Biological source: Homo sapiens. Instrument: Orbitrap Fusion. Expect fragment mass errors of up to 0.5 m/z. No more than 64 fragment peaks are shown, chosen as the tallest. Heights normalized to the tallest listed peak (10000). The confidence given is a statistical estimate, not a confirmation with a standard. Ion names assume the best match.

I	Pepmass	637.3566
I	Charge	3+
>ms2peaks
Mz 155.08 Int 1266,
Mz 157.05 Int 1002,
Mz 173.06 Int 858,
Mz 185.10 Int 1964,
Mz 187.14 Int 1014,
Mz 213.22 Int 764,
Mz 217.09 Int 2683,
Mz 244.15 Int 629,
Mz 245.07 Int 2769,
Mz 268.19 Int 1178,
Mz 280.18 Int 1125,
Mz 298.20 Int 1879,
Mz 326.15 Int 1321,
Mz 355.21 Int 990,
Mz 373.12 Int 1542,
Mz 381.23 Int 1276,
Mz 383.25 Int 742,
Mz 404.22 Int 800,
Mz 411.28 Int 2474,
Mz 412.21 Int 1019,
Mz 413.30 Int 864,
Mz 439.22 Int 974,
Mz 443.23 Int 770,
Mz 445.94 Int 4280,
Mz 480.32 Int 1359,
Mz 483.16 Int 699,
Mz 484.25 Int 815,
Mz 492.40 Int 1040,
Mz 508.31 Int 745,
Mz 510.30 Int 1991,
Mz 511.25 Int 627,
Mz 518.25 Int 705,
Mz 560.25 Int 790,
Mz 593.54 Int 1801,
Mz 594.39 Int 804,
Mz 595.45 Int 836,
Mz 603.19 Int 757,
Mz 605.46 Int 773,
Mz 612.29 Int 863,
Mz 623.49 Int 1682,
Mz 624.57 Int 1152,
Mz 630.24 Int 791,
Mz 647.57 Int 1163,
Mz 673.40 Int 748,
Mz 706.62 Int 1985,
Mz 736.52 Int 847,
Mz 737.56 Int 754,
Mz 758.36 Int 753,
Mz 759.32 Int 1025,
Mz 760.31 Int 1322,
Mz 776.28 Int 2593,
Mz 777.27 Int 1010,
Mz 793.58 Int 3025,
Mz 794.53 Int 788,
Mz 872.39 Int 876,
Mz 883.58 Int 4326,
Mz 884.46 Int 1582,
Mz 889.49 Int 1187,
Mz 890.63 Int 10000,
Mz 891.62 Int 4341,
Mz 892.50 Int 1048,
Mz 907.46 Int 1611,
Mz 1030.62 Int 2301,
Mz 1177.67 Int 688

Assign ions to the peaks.
y8 890.63, y8 M+1 891.62, y8²⁺ 445.94, y7 793.58, b7 776.28, y6 706.62, y5 593.54, b8 907.46, y4 480.32, y3 381.23, y1 155.08, y2 268.19, b7-NH3 759.32, b2-H2O 187.14, b7 M+1 777.27, y5 M+1 594.39, b4 404.22, b6-NH3 630.24, y7 M+1 794.53, b7-H2O 758.36, b5 518.25

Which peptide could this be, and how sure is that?
FGAQNEEMLPSILVLLK(+8)
Assignment confidence: 99%
Competing matches: none